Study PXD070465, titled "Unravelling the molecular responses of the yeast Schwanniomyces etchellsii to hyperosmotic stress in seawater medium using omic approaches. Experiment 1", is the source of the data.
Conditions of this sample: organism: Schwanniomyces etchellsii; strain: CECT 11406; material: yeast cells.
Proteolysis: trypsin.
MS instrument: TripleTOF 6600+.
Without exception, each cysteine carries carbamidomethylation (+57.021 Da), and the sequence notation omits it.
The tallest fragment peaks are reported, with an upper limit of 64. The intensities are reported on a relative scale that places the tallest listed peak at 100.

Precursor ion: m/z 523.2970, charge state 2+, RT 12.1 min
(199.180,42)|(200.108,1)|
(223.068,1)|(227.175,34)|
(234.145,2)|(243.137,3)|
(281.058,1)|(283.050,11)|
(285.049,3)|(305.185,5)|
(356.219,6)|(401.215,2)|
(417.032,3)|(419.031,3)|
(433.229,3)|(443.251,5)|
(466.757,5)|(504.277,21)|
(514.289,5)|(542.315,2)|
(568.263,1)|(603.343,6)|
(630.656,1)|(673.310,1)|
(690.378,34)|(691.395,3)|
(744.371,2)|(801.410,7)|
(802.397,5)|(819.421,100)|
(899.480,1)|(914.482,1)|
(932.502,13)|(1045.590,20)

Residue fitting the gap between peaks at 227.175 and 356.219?
They sit 129.044 apart, and that matches glutamate (E) (residue mass 129.043).

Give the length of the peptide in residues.
The peptide has 10 residues.

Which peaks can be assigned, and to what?
  234.145 y2
  305.185 y3
  504.277 y5
  603.343 y6
  690.378 y7
  819.421 y8
  932.502 y9
  466.757 y9++
  227.175 b2
  356.219 b3
  443.251 b4
  542.315 b5
  899.480 b9
  801.410 y8-H2O
  802.397 y8-NH3
  401.215 y8-H2O++
  914.482 y9-H2O
  199.180 a2
  514.289 precursor-H2O++
  1045.590 precursor

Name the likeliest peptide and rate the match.
* LLESVAQASK (secure, 99%)

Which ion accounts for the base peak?
m/z 819.421 is due to y8, that is, the last 8 residues (ESVAQASK), charge 1+.

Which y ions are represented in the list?
y2, y3, y5, y6, y7, y8 and y9.